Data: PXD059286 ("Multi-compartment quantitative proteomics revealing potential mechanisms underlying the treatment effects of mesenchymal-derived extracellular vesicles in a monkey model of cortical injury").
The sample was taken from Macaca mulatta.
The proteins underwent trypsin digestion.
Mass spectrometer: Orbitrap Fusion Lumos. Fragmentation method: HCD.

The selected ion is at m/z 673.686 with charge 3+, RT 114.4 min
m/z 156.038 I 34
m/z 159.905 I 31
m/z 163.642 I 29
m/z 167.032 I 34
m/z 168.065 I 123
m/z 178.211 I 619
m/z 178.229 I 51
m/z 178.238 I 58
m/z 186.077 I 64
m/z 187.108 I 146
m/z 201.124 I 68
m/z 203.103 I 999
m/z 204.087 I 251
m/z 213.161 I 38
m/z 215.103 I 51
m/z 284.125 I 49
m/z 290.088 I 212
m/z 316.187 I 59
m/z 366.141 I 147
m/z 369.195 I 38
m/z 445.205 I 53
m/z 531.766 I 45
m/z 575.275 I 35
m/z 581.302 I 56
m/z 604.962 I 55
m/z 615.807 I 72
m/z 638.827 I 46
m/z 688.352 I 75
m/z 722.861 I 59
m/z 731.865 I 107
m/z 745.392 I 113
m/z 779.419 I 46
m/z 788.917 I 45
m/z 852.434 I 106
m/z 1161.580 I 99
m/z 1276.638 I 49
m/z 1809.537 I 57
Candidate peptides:
1) DVPDHKELNLDVSIQLPS - tentative
2) DVPDHKELNLDVSLQLPS - tentative
Assignments for the first candidate:
187.108 → a2
201.124 → SI internal
203.103 → y2
215.103 → b2
316.187 → y3
581.302 → b10 2+
688.352 → b12 2+
722.861 → b13-H2O 2+
731.865 → b13 2+
852.434 → b15 2+
1161.580 → b10
1276.638 → b11